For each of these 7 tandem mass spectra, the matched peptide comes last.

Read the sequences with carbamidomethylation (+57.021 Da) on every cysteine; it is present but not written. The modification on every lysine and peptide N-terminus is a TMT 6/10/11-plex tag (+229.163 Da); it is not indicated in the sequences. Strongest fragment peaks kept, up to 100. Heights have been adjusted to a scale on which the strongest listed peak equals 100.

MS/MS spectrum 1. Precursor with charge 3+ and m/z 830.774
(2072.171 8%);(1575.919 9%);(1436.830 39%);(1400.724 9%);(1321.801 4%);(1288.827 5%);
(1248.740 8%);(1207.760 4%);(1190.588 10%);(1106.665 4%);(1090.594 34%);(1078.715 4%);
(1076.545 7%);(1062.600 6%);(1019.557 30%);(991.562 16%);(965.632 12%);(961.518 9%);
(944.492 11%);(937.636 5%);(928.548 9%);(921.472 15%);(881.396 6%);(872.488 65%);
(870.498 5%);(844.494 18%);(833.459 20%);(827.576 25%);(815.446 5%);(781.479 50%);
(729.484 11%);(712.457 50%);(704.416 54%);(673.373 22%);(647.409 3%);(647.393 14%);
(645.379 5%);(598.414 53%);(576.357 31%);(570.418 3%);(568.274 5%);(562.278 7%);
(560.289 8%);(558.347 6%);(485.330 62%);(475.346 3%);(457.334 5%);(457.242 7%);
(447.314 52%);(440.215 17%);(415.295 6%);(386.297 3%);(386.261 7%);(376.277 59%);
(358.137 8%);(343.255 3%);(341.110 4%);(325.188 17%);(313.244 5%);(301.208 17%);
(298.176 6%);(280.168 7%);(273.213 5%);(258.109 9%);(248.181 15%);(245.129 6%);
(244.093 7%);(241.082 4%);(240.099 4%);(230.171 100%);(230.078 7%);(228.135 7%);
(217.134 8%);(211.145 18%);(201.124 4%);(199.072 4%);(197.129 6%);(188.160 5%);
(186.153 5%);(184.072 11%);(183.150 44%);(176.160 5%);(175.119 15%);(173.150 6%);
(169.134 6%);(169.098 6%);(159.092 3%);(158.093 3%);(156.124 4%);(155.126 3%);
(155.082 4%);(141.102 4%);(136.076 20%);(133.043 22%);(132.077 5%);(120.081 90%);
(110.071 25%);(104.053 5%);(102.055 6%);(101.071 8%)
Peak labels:
y(1)	376.277
y(2)	447.314
y(3)	576.357
y(4)	647.393
y(5)	704.416
y(6)	833.459
y(7)	961.518
y(8)	1076.545
y(9)	1190.588
y(11)	1400.724
b(1)	301.208
b(3)	485.330
b(4)	598.414
b(5)	712.457
b(6)	872.488
b(7)	1019.557
b(8)	1090.594
y(3)-18	558.347
y(3)-17^2	280.168
y(6)-18	815.446
y(7)-17	944.492
a(1)	273.213
a(2)	386.297
a(3)	457.334
a(4)	570.418
a(6)	844.494
a(7)	991.562
a(8)	1062.600
internal AP-28	141.102
internal AP	169.098
internal PI-28	183.150
internal PI	211.145
internal LN	228.135
internal ND	230.078
internal QE-18	240.099
internal DQ	244.093
internal QE	258.109
internal PIN	325.188
internal NDQ	358.137
internal PIND	440.215
internal PINDQ	568.274
immonium Q	101.071
immonium E	102.055
immonium F	120.081
immonium C(cam)	133.043
intact tag	230.171
Matches:
  ALALNCFAPINDQEGAEAK, probability 99%
Formula: C103[13C]8H178N26[15N]2O34S; Monoisotopic mass: 2489.2990 Da; Matched intensity: 68%; Species: Homo sapiens

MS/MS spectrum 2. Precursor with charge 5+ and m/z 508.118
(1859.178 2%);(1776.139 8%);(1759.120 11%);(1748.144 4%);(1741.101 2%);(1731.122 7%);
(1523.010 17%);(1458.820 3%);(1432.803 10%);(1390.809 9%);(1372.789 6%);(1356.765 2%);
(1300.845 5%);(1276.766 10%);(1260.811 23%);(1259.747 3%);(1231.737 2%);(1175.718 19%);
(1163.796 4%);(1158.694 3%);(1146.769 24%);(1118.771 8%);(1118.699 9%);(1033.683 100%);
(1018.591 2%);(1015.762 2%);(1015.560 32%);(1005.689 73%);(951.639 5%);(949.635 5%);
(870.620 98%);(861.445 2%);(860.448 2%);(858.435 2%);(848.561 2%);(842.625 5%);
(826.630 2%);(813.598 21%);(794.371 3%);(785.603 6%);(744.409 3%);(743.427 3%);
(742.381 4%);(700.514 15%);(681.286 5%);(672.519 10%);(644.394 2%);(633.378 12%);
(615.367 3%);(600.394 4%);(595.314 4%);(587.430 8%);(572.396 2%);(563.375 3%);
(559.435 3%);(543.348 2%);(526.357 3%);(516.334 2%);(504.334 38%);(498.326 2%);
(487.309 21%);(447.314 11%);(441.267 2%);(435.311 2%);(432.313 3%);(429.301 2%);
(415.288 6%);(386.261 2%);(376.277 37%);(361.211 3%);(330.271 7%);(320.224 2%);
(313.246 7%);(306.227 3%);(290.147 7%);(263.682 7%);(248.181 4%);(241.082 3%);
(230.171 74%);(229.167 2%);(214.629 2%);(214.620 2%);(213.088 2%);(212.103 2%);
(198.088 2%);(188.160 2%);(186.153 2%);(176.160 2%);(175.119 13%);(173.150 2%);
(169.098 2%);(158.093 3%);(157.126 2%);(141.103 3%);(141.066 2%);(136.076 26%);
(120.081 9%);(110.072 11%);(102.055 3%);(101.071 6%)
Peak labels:
y(1)	376.277
y(2)	447.314
y(3)	504.334
y(4)	633.378
y(6)	1118.699
y(7)	1175.718
y(8)	1276.766
y(9)	1390.809
b(1)	587.430
b(2)	700.514
b(3)	813.598
b(4)	870.620
b(5)	1033.683
b(6)	1146.769
b(7)	1260.811
b(10)	1776.139
y(2)-18	429.301
y(3)-17	487.309
y(4)-18	615.367
y(5)-18	743.427
y(5)-17	744.409
y(7)-17	1158.694
y(8)-17	1259.747
y(9)-18	1372.789
b(10)-17	1759.120
a(1)	559.435
a(2)	672.519
a(3)	785.603
a(4)	842.625
a(5)	1005.689
a(6)	1118.771
a(10)	1748.144
internal GK	415.288
internal TGK-18	498.326
internal TGK	516.334
internal GKQ	543.348
internal TGKQ	644.394
immonium Q	101.071
immonium E	102.055
immonium Y	136.076
intact tag	230.171
Matches:
  KILGYINTGKQEGAK, probability 99%
Formula: C104[13C]16H202N24[15N]4O30; Monoisotopic mass: 2535.5560 Da; Matched intensity: 74%; Species: Homo sapiens

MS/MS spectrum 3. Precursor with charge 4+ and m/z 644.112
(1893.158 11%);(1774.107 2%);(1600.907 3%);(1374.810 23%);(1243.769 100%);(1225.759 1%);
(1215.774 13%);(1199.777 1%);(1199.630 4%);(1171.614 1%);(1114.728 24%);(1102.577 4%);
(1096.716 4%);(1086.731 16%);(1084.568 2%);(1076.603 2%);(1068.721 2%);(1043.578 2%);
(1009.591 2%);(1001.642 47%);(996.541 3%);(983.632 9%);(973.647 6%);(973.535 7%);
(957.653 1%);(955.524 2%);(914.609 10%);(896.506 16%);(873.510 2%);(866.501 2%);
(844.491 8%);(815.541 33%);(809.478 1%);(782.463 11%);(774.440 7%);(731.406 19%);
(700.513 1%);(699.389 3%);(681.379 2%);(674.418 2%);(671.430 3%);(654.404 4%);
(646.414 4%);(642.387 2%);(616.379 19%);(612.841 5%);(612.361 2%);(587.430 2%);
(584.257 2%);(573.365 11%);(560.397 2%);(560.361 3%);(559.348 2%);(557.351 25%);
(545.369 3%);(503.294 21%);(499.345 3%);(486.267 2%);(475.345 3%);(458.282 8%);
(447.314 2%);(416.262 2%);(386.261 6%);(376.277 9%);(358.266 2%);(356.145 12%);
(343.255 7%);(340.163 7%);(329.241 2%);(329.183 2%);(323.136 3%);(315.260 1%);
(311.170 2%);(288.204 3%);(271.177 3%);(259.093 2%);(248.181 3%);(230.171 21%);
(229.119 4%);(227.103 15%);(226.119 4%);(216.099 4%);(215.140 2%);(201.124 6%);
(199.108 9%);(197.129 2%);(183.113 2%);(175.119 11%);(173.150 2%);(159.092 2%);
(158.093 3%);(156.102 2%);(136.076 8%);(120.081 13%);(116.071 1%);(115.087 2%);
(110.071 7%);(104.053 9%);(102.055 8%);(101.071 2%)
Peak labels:
y(1)	175.119
y(2)	288.204
y(3)	416.262
y(4)	503.294
y(5)	616.379
y(6)	731.406
y(7)	844.491
y(8)	973.535
y(9)	1102.577
y(10)	1199.630
b(1)	587.430
b(2)	700.513
b(3)	815.541
b(4)	914.609
b(5)	1001.642
b(6)	1114.728
b(7)	1243.769
b(8)	1374.810
b(10)	1600.907
y(1)-17	158.093
y(2)-17	271.177
y(4)-17	486.267
y(8)-18	955.524
y(9)-18	1084.568
b(5)-18	983.632
b(6)-18	1096.716
b(7)-18	1225.759
a(5)	973.647
a(6)	1086.731
a(7)	1215.774
internal SI-18	183.113
internal PE-28	199.108
internal SI	201.124
internal SQ	216.099
internal PE	227.103
internal LD	229.119
internal EE	259.093
internal ISQ-18	311.170
internal ISQ	329.183
internal PEE	356.145
internal PEELD	584.257
immonium Q	101.071
immonium E	102.055
immonium M	104.053
intact tag	230.171
Matches:
  KLDVSIEMPEELDISQLR, probability 99%
Formula: C107[13C]8H195N25[15N]2O36S; Monoisotopic mass: 2572.4188 Da; Matched intensity: 67%; Species: Homo sapiens

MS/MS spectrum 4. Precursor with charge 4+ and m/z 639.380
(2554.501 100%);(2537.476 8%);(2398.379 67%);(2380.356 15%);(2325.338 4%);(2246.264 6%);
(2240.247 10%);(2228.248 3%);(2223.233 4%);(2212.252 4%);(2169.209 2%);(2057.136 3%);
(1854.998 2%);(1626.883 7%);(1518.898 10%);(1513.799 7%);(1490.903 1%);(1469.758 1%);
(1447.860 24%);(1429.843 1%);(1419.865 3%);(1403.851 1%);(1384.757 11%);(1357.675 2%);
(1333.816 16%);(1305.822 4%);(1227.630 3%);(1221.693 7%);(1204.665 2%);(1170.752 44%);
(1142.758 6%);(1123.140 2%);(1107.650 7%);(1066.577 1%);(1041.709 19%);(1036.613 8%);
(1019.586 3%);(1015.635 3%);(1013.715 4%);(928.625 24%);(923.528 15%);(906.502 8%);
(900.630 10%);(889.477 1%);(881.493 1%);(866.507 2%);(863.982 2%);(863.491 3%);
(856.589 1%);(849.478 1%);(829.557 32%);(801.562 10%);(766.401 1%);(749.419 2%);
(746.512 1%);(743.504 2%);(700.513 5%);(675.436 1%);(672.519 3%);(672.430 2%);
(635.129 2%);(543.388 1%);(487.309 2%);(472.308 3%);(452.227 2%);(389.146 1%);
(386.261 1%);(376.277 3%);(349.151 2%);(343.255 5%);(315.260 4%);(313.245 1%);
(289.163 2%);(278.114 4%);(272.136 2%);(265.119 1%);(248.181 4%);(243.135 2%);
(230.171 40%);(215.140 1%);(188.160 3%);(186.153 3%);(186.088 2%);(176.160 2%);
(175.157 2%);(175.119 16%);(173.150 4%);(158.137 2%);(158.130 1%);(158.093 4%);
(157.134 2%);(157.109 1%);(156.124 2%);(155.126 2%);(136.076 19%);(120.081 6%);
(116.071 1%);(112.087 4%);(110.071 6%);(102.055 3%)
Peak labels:
y(1)	175.119
y(2)	289.163
y(3)	452.227
y(5)	866.507
y(6)	923.528
y(7)	1036.613
y(8)	1107.650
y(9)	1221.693
y(10)	1384.757
y(11)	1513.799
y(12)	1626.883
y(14)	1854.998
y(15)	2212.252
b(1)	343.255
b(2)	700.513
b(3)	829.557
b(4)	928.625
b(5)	1041.709
b(6)	1170.752
b(7)	1333.816
b(8)	1447.860
b(9)	1518.898
y(1)-18	157.109
y(1)-17	158.093
y(2)-17	272.136
y(5)-17	849.478
y(6)-17	906.502
y(7)-17	1019.586
y(9)-17	1204.665
b(8)-18	1429.843
a(1)	315.260
a(2)	672.519
a(3)	801.562
a(4)	900.630
a(5)	1013.715
a(6)	1142.758
a(7)	1305.822
a(8)	1419.865
a(9)	1490.903
parent-17^4	635.129
parent	2554.501
internal NA	186.088
internal LE-28	215.140
internal LE	243.135
internal YN	278.114
internal YNA	349.151
internal GGK	472.308
internal KE	487.309
immonium E	102.055
immonium R-17	112.087
immonium Y	136.076
intact tag	230.171
Matches:
  LKEVLEYNAIGGKYNR, probability 99%
Formula: C108[13C]12H195N26[15N]3O31; Monoisotopic mass: 2553.4887 Da; Matched intensity: 72%; Species: Homo sapiens

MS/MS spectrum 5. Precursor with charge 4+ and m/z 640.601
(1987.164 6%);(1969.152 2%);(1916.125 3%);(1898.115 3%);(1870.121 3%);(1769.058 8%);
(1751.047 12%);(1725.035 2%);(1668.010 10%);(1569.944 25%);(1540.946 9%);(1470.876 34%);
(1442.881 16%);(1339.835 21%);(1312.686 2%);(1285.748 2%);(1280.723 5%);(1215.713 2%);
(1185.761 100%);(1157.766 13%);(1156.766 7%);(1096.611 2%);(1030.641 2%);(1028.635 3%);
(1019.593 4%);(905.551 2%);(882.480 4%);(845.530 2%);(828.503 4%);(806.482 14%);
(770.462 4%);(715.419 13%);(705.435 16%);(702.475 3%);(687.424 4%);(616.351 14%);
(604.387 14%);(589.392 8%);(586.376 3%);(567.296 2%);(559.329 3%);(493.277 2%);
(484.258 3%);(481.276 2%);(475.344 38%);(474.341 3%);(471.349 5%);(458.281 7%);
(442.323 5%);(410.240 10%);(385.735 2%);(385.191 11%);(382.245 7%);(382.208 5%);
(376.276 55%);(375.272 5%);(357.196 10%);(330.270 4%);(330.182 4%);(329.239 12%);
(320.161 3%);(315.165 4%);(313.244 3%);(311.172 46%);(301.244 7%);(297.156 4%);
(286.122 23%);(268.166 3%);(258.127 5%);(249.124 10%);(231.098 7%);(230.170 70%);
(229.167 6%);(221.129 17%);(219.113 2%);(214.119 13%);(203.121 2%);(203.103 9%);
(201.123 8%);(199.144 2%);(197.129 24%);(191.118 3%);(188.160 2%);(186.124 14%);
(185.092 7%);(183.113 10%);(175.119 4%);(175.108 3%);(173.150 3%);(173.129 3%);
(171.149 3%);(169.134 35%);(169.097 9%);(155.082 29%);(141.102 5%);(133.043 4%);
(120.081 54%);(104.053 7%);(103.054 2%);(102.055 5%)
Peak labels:
y(1)	175.119
y(4)	559.329
y(7)	882.480
y(9)	1096.611
y(11)	1312.686
b(1)	329.239
b(2)	442.323
b(3)	589.392
b(4)	702.475
a(1)	301.244
immonium E	102.055
immonium F	120.081
immonium C(cam)	133.043
intact tag	230.170
Matches:
  VLFICTANVTDTIPEPLRDR, probability 90%
Formula: C110[13C]4H188N29[15N]O34S; Monoisotopic mass: 2558.3729 Da; Matched intensity: 17%; Species: Homo sapiens

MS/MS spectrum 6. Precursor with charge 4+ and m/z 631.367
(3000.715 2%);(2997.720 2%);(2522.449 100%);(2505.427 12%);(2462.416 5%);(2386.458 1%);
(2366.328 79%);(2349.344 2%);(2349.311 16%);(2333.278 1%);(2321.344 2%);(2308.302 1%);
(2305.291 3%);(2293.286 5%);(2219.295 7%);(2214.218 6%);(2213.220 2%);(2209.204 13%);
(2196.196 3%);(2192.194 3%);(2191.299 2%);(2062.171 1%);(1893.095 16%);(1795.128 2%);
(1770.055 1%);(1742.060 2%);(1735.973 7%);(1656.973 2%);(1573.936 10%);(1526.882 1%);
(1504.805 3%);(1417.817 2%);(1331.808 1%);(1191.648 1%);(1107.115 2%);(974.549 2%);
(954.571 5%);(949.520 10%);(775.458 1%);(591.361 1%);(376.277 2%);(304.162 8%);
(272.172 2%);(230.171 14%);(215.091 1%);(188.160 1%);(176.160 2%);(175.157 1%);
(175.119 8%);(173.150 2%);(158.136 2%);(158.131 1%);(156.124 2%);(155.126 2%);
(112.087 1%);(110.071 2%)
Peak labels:
y(1)	175.119
y(2)	304.162
y(6)	974.549
y(7)	1331.808
y(9)	1573.936
b(4)	949.520
b(6)	1191.648
b(11)	2219.295
a(11)	2191.299
parent	2522.449
immonium R-17	112.087
intact tag	230.171
Matches:
  CKSDIEKPKSEER, probability 90%
Formula: C97[13C]16H192N24[15N]4O33S; Monoisotopic mass: 2521.4345 Da; Matched intensity: 42%; Species: Homo sapiens

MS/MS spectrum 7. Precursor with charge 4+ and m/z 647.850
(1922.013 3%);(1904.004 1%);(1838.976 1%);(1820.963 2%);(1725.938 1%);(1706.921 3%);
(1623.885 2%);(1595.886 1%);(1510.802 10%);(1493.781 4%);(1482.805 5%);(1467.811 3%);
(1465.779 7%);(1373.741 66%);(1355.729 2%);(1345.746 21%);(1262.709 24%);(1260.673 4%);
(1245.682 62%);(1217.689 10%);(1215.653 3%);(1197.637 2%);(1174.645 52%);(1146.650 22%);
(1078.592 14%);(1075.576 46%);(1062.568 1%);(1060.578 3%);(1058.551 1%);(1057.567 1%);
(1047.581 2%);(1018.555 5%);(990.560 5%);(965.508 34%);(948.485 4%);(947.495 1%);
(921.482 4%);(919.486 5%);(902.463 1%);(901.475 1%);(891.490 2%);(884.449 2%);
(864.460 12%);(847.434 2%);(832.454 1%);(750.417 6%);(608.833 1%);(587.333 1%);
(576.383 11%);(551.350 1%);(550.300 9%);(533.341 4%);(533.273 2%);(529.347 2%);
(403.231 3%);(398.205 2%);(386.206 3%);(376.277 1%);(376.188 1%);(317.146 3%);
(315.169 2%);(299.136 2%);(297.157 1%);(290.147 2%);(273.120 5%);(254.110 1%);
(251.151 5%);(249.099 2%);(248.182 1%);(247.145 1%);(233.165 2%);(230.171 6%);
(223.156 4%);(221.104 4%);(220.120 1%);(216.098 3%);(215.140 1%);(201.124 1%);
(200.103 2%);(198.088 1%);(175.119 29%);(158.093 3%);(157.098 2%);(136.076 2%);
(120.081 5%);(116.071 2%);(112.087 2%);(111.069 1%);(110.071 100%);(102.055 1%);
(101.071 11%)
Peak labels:
y(1)	175.119
y(2)	290.147
y(3)	403.231
y(4)	550.300
y(6)	750.417
y(7)	864.460
y(8)	965.508
y(9)	1078.592
y(10)	1215.653
b(2)	533.341
b(5)	832.454
b(6)	919.486
b(7)	1018.555
b(8)	1075.576
b(9)	1174.645
b(10)	1245.682
b(11)	1373.741
b(12)	1510.802
b(13)	1623.885
b(15)	1838.976
y(1)-17	158.093
y(2)-17	273.120
y(3)-17	386.206
y(4)-17	533.273
y(7)-17	847.434
y(8)-18	947.495
y(8)-17	948.485
y(9)-18	1060.578
y(10)-18	1197.637
b(6)-18	901.475
b(6)-17	902.463
b(8)-18	1057.567
b(8)-17	1058.551
b(11)-18	1355.729
b(12)-17	1493.781
b(14)-18	1706.921
b(15)-18	1820.963
b(16)-18	1922.013
a(6)	891.490
a(7)	990.560
a(8)	1047.581
a(9)	1146.650
a(10)	1217.689
a(11)	1345.746
a(12)	1482.805
a(13)	1595.886
internal VG	157.098
internal TN-18	198.088
internal AQ	200.103
internal TV	201.124
internal LT	215.140
internal TN	216.098
internal HL-28	223.156
internal VF	247.145
internal HL	251.151
internal NTV-18	297.157
internal TNT-18	299.136
internal NTV	315.169
internal TNT	317.146
internal FID	376.188
immonium Q	101.071
immonium H	110.071
immonium R-17	112.087
immonium F	120.081
intact tag	230.171
Matches:
  FRDPSSVGVAQHLTNTVFIDR, probability 99%
Formula: C112[13C]4H183N32[15N]O34; Monoisotopic mass: 2587.3710 Da; Matched intensity: 88%; Species: Homo sapiens

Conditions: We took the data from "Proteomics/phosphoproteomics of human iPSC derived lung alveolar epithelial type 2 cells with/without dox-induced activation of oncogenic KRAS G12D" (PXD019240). This one is from Homo sapiens. The proteins underwent trypsin digestion. Run on Q Exactive HF-X. The software merged each recognised isotope cluster into one peak at charge 1.